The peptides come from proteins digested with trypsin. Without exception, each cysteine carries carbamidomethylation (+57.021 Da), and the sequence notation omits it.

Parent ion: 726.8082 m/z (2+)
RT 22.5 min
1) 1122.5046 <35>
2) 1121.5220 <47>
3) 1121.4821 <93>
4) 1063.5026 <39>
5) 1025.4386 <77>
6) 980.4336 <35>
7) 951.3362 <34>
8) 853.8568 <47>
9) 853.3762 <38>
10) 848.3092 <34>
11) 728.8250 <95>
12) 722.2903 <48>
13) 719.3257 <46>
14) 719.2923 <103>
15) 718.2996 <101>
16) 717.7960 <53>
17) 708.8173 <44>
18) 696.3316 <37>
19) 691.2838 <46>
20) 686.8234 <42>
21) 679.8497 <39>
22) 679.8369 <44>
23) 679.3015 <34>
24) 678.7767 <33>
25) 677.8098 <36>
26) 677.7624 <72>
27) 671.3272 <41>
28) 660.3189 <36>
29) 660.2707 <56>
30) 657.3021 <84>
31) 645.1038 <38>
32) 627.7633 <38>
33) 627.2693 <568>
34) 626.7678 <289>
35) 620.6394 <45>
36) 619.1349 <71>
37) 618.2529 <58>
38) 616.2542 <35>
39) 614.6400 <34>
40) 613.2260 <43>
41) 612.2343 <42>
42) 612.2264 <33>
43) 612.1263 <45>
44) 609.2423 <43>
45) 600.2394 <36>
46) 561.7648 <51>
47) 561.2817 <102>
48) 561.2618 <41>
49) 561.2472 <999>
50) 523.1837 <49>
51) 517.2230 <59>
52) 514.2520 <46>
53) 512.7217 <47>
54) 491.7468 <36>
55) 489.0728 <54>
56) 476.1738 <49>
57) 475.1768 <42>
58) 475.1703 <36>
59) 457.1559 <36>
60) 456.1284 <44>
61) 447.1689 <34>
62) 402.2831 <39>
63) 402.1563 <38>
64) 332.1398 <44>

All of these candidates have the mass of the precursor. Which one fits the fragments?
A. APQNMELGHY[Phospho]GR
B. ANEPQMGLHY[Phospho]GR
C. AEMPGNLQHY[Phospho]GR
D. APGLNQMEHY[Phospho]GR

AEMPGNLQHY[Phospho]GR, labeled C. b and y ion matches: 3 for A, 3 for B, 9 for C and 3 for D.

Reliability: 99%
Fragment ions: y3 +Y[Phospho]GR at 475.1703, y4 +H at 612.2264, y6 +LQ at 853.3762, y8++ +GN at 512.7217, y9 +P at 1121.4821, y9++ at 561.2472, y10++ +M at 626.7678, y11++ +E at 691.2838, b6 at 600.2394, y3-H2O at 457.1559, y10-NH3++ at 618.2529, prec-H3PO4++ at 677.8098, prec-H2O++ at 717.7960, prec-NH3++ at 718.2996